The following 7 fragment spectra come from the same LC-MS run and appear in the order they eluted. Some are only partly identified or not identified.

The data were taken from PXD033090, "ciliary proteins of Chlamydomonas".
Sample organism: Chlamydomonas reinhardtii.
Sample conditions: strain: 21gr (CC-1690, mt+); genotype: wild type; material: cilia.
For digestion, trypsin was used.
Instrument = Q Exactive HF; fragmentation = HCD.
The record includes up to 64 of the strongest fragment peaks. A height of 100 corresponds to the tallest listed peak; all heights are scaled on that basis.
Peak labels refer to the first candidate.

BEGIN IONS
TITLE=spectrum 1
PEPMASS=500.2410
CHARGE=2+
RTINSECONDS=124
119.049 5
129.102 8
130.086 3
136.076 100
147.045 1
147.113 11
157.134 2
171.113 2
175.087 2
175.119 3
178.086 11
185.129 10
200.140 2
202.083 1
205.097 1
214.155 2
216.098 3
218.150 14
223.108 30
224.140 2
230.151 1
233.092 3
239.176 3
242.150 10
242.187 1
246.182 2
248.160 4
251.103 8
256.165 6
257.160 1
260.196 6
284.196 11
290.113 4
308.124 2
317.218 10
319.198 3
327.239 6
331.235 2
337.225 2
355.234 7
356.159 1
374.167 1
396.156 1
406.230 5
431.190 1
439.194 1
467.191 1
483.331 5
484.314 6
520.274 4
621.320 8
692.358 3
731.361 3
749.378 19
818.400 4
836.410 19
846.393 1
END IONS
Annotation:
| m/z | ion |
|---|---|
| 147.113 | y1 +K |
| 248.160 | y2 +T |
| 749.378 | y6 |
| 836.410 | y7 +S |
| 251.103 | b2 +YS |
| 129.102 | y1-H2O |
| 130.086 | y1-NH3 |
| 230.151 | y2-H2O |
| 731.361 | y6-H2O |
| 818.400 | y7-H2O |
| 233.092 | b2-H2O |
| 223.108 | a2 |
| 136.076 | immonium Y |
Proposed peptide: YSEESRTK
Match confidence: 0.65
Lower-ranked matches: another sequence or form - 0.35

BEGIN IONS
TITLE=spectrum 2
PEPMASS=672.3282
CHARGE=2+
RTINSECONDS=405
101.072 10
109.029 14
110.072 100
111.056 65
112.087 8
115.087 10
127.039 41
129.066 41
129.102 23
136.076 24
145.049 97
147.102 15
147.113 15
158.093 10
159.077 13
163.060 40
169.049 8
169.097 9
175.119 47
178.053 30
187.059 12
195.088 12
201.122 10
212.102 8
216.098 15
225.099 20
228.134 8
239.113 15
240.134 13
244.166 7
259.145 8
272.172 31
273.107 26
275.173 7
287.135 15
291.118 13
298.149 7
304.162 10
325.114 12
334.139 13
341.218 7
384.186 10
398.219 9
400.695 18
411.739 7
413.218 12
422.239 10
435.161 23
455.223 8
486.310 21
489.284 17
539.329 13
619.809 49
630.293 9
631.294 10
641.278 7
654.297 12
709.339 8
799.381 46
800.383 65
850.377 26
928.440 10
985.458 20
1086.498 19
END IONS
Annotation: none made
Proposed peptide: not identified

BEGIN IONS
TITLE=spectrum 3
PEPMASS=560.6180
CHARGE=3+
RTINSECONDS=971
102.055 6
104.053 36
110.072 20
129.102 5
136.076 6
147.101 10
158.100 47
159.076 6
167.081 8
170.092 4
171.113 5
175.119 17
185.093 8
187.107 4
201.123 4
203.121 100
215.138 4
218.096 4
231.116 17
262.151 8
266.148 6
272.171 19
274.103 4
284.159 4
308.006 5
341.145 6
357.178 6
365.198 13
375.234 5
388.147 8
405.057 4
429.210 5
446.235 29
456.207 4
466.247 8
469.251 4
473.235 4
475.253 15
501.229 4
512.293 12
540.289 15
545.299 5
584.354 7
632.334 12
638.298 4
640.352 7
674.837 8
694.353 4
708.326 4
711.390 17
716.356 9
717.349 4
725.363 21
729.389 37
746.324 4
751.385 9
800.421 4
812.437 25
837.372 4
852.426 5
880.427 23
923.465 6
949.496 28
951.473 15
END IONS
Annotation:
| m/z | ion |
|---|---|
| 175.119 | y1 +R |
| 262.151 | y2 +S |
| 446.235 | y4 +PS |
| 545.299 | y5 +V |
| 632.334 | y6 +S |
| 729.389 | y7 +P |
| 365.198 | y7^2 |
| 800.421 | y8 +A |
| 469.251 | b4 |
| 540.289 | b5 +A |
| 751.385 | b8 +PGG |
| 880.427 | b9 +E |
| 951.473 | b10 +A |
| 429.210 | y4-NH3 |
| 852.426 | a9 |
| 923.465 | a10 |
| 266.148 | internal PSV-H2O |
| 284.159 | internal PSV |
| 341.145 | internal PGGE |
| 102.055 | immonium E |
Proposed peptide: RPTNAPGGEAPSVPSSR
Match confidence: 0.90
Lower-ranked matches: none close
PTMs: none; Chemical formula: C69H114N24O25; From protein: Flagellar associated protein (CHLRE_12g518050v5, A0A2K3D3W4)
Probably co-isolated: MVTGDNIHTAQHISR, 3+, precursor 560.62. Ions: b2 231.116, y3 375.234, y4 512.293, y5 640.352, y6 711.390, y7 812.437, y8 949.496

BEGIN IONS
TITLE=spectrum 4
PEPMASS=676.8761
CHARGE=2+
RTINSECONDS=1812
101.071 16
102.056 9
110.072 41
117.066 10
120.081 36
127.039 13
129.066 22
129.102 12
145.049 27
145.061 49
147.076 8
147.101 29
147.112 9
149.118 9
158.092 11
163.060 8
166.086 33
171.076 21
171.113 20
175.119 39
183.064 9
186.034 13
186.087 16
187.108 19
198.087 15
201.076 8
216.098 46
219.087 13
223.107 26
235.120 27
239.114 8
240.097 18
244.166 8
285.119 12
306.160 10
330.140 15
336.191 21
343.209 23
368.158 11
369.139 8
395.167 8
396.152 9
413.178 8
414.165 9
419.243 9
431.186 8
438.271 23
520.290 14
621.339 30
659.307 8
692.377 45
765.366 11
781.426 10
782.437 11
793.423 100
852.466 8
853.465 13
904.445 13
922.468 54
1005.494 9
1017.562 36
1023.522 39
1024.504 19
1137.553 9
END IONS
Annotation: none made
Proposed peptide: unidentified
Several fragments fit a peptide of similar m/z: SGANTETATTLMR, 2+, precursor 676.83. Ions: b2 145.061, y1 175.119, b3 216.098, y2 306.160, b4 330.140, y3 419.243, b5 431.186, y4 520.290, y5 621.339, y6 692.377, y7 793.423, y8 922.468, y10 1137.553

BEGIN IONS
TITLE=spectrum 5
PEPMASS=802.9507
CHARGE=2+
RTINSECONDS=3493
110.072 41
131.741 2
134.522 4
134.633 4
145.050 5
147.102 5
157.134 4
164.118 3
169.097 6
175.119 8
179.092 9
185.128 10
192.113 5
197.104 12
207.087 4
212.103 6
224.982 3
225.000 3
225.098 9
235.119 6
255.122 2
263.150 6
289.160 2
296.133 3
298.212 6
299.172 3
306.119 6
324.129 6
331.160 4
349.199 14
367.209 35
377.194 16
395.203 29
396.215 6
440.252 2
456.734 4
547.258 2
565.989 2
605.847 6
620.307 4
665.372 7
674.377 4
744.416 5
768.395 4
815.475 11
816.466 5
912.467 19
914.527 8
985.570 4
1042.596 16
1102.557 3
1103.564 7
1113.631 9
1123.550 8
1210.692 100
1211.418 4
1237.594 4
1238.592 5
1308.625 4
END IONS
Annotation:
| m/z | ion |
|---|---|
| 175.119 | y1 +R |
| 815.475 | y8 |
| 914.527 | y9 +V |
| 985.570 | y10 +A |
| 1042.596 | y11 +G |
| 1113.631 | y12 +A |
| 1210.692 | y13 +P |
| 605.847 | y13^2 |
| 674.377 | y14^2 +H |
| 395.203 | b4 |
| 620.307 | b7 +PAG |
| 665.372 | y14-H2O^2 |
| 744.416 | y16-H2O^2 |
| 377.194 | b4-H2O |
| 367.209 | a4 |
| 169.097 | internal PA |
| 197.104 | internal SH-CO |
| 207.087 | internal SH-H2O |
| 225.098 | internal SH |
| 235.119 | internal HP |
| 296.133 | internal ASH |
| 299.172 | internal GLQ |
| 110.072 | immonium H |
Proposed peptide: VASHPAGAVAGLQLSAR
Match confidence: 0.98
Lower-ranked matches: none close
PTMs: none; Chemical formula: C69H117N23O21

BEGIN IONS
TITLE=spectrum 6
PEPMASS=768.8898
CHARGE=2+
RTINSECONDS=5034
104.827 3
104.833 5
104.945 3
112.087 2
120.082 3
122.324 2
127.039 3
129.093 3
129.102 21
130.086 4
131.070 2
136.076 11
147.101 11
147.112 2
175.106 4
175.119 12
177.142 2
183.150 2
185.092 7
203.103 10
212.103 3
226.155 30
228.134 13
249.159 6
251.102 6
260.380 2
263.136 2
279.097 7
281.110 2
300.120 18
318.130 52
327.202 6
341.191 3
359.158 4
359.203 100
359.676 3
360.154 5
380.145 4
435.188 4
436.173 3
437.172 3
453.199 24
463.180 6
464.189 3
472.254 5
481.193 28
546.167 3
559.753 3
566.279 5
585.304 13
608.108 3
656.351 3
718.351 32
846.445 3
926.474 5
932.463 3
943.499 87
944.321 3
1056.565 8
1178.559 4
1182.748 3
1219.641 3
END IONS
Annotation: none made
Proposed peptide: unidentified

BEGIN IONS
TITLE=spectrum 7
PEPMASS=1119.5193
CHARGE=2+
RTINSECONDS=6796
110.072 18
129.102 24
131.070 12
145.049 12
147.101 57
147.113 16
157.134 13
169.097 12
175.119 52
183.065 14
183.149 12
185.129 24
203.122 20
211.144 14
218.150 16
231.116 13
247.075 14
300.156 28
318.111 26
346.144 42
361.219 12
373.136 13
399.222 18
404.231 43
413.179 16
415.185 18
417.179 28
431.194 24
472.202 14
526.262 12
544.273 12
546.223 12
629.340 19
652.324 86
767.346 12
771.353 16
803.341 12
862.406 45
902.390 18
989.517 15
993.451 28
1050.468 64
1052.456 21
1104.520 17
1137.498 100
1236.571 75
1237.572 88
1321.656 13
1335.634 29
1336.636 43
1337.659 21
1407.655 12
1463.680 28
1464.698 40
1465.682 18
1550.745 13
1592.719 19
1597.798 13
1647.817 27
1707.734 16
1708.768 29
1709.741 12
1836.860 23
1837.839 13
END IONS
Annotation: none made
Proposed peptide: no confident match